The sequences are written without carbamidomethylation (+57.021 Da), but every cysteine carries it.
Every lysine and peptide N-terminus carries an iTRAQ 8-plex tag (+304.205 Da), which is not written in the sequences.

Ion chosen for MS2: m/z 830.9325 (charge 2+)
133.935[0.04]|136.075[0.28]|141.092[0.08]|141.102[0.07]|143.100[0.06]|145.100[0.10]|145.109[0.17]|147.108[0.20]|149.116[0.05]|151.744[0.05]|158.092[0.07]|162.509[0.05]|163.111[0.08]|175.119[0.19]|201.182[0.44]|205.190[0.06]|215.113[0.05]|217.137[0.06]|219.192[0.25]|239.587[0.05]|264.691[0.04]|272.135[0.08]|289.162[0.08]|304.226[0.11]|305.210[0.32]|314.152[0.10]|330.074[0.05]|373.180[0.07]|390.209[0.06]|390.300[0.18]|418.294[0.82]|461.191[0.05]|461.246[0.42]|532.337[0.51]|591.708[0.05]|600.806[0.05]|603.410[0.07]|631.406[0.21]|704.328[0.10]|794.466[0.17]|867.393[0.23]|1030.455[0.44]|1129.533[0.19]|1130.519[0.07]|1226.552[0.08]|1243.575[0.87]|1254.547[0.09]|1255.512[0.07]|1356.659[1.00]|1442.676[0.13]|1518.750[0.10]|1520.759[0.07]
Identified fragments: 175.12: y1 +R, 289.16: y3 +GG, 390.21: y4 +T, 461.25: y5 +A, 704.33: y7 +NE, 867.39: y8 +Y, 1030.46: y9 +Y, 1129.53: y10 +V, 1243.58: y11 +N, 418.29: b1 +I, 532.34: b2 +N, 631.41: b3 +V, 794.47: b4 +Y, 158.09: y1-NH3, 215.11: y2-NH3, 272.14: y3-NH3, 373.18: y4-NH3, 1226.55: y11-NH3, 390.30: a1, 603.41: a3, 136.08: Imm-Y, 305.21: whole tag
Ranked matches: {"INVYYNEATGGR": "almost certain"}
Modifications: only the fixed ones | Chemical formula: C66[13C]7H113N20[15N]O23 | Calculated mass: 1659.8523 Da | Matched intensity: 59% | Bond coverage: 9 of 11 | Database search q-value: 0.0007

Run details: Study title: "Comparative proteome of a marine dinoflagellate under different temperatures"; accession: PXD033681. The sample derives from Prorocentrum donghaiense. Sample details: material: cells; medium: K medium in filtered seawater (30 psu); itraq mix: 19, 22, 25 and 28 °C, two biological replicates each. Enzymatic digestion was performed using trypsin. The spectra come from Q Exactive, and fragmentation was by HCD.